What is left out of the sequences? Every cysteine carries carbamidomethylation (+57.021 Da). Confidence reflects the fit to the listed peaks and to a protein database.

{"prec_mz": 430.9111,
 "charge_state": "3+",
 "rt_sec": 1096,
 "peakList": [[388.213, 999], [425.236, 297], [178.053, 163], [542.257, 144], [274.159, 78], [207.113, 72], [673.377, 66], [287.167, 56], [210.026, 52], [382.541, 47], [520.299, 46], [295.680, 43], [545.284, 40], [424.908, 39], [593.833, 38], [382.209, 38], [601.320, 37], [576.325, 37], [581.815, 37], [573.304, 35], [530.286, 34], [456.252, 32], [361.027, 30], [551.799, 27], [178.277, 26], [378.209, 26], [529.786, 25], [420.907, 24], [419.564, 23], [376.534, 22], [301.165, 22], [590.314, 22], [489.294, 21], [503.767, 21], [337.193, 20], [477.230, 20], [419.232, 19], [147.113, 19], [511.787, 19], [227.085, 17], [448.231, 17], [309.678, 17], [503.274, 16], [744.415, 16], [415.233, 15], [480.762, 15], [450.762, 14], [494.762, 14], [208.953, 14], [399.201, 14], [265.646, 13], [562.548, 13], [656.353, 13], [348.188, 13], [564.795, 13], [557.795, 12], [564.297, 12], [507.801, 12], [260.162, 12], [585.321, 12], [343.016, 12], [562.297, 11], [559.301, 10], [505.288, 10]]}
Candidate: SFRRAPSWRK
Posterior probability: 99%
Precursor error: +0.7 ppm
Intensity explained: 30%
Cleavages seen: 7 of 9
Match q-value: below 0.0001
Interpreted peaks: 147.113 y1 +K | 489.294 y3 +WR | 576.325 y4 +S | 673.377 y5 +P | 337.193 y5^2 | 744.415 y6 +A | 450.762 y7^2 +R | 274.159 b4^2 | 309.678 b5^2 +A | 494.762 b8^2 +PSW | 559.301 y4-NH3 | 656.353 y5-NH3 | 520.299 y8-NH3^2 | 593.833 y9-NH3^2 | 530.286 b4-NH3 | 265.646 b4-NH3^2 | 601.320 b5-NH3 | 301.165 b5-NH3^2 | 564.297 b9-NH3^2 | 207.113 a2 | 424.908 prec-H2O^3 | 425.236 prec-NH3^3 | 564.795 b9-NH3^2 isotope

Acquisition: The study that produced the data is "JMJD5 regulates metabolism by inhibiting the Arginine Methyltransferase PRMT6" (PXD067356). The study covers Homo sapiens and Mus musculus. The sample: genotype: JMJD5 wild type. Proteins were digested with trypsin. Instrument: Orbitrap Fusion Lumos (fragmentation by HCD).